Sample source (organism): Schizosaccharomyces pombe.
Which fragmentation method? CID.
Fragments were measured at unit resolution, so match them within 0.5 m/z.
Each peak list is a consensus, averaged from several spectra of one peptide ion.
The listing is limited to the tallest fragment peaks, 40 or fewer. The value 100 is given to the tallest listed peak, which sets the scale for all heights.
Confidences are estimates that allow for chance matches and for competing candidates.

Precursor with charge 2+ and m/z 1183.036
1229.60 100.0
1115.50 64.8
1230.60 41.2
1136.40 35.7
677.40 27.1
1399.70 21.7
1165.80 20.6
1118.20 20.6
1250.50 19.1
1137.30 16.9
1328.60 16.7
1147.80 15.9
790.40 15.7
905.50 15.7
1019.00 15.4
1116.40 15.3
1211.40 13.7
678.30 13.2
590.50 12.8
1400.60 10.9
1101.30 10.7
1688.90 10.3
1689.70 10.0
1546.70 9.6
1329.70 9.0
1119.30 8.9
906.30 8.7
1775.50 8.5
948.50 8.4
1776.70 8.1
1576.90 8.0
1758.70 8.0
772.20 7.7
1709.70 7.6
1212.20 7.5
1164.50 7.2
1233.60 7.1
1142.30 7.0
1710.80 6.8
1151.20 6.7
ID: SYEEFYM[+15.9949]AVNPLDLSGSNQGK
Confidence: near certain
Mods: oxidation on M7 | Molecular formula: C103H153N25O37S | Calculated mass: 2364.0580 Da | Explained intensity: 74% | Backbone bonds with an ion: 10 of 20 | From protein: Uncharacterized ABC transporter ATP-binding protein C29A3.09c (SPBC29A3.09c, O59672) | Protein positions: 159-179 | Species: Schizosaccharomyces pombe | Order not fixed by the main ion series: S1-F5, P11-L12, G16-K21
Fragment assignments:
y12: 1229.60
y11: 1115.50
y12 isotope: 1230.60
b9: 1136.40
y7: 677.40
y14: 1399.70
b10: 1250.50
b9 isotope: 1137.30
y13: 1328.60
y8: 790.40
y9: 905.50
y11 isotope: 1116.40
y7 isotope: 678.30
y6: 590.50
y14 isotope: 1400.60
b14: 1688.90
y15: 1546.70
y13 isotope: 1329.70
b7-H2O: 948.50
b15-NH3: 1758.70
y8-H2O: 772.20
y16: 1709.70
b10-NH3: 1233.60
y16 isotope: 1710.80